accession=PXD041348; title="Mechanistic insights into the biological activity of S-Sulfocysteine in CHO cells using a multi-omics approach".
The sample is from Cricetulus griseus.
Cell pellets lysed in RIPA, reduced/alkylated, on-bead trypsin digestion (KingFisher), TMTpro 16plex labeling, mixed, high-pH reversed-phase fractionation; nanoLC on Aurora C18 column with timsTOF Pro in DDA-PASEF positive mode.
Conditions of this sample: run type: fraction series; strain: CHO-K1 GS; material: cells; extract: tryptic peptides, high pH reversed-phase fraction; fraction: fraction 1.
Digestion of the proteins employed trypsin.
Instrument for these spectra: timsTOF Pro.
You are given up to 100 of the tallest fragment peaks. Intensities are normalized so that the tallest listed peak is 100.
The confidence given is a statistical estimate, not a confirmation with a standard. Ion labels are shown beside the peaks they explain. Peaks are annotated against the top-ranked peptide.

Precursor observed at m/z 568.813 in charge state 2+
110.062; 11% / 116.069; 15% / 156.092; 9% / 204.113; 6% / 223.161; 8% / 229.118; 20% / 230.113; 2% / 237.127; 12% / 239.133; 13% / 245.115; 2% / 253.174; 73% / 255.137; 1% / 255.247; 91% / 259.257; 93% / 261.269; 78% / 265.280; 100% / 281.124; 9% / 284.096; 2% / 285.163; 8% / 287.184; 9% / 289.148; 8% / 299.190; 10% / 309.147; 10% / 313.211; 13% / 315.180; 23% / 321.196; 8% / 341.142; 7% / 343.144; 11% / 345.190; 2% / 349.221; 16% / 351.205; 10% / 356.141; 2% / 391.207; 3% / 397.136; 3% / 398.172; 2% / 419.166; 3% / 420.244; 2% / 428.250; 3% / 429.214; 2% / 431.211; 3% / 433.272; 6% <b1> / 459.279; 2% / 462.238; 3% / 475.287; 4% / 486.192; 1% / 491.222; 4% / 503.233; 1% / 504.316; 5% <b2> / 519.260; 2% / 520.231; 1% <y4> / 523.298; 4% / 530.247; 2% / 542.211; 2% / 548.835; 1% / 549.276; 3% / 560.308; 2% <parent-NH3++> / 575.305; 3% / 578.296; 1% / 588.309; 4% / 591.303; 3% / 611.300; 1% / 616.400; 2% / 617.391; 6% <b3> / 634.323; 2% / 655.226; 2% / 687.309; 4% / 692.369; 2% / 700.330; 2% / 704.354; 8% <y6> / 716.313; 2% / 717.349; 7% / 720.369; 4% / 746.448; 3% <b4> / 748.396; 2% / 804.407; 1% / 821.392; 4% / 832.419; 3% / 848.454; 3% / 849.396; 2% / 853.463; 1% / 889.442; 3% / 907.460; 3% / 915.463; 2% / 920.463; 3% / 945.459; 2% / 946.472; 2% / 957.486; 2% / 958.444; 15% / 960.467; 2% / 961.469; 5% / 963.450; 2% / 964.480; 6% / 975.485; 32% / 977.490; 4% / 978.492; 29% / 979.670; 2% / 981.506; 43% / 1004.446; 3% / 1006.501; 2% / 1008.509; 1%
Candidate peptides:
1) [TMTpro]-QAIEESR (75%)
2) [TMTpro]-QALEESR (10%)
The I/L forms fit the peaks equally well.
Neutral mass: 1135.611 Da